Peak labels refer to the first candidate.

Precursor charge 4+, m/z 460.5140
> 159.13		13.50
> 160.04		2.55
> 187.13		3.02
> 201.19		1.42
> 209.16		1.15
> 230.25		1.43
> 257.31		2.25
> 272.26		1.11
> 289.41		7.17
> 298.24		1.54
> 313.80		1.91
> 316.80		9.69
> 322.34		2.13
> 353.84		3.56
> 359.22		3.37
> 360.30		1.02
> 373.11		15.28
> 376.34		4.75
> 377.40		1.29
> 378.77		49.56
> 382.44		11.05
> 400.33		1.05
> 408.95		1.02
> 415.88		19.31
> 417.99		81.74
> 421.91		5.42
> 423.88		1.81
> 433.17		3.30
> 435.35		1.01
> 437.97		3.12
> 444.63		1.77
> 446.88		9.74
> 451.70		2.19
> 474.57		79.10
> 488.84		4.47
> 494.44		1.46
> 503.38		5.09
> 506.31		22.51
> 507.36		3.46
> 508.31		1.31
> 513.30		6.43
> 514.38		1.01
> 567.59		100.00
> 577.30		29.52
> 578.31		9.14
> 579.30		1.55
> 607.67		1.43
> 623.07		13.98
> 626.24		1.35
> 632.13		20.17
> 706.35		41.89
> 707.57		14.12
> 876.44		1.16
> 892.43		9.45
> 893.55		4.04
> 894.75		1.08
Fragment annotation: 376.34: y1+, 513.30: y2+, 257.31: y2++, 382.44: y4++, 417.99: y5++, 474.57: y6++, 316.80: y6+++, 567.59: y7++, 378.77: y7+++, 632.13: y8++, 421.91: y8+++, 359.22: b1+, 506.31: b2+, 577.30: b3+, 706.35: b4+, 892.43: b5+, 446.88: b5++, 503.38: b6++, 623.07: y8-H2O++, 415.88: y8-H2O+++ or y8-NH3+++, 159.13: immonium W, 360.30: b1+ M+1, 377.40: y1+ M+1, 507.36: b2+ M+1, 514.38: y2+ M+1, 578.31: b3+ M+1, 893.55: b5+ M+1
Matches:
  (tmt)-EFAEWIAHLHK(tmt) - 99%
Modified residues: a TMT 6/10/11-plex tag on the N-terminus and a TMT 6/10/11-plex tag on K11 | Elemental formula: C82[13C]8H133N19[15N]2O20 | Mass error: +1.3 ppm | Matched intensity: 87% | Protein match: ATP-dependent RNA helicase DOB1 (PAPYR_3085, A0ABQ8UNS2) | Observed mass: 1838.027 Da | Stretches of unproven order: H8-L9

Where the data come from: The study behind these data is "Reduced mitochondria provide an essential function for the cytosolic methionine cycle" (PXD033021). Sample source (organism): Paratrimastix pyriformis. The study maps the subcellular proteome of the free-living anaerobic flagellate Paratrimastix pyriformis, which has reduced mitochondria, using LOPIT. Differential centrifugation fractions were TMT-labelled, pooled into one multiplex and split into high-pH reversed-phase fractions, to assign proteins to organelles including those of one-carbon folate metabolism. Sample conditions: material: cells; tmt channels: differential centrifugation subcellular fractions (LOPIT). The digesting enzyme was trypsin. MS/MS on Orbitrap Fusion, fragmentation by CID. The fragment scans are low resolution (about ±0.5 m/z).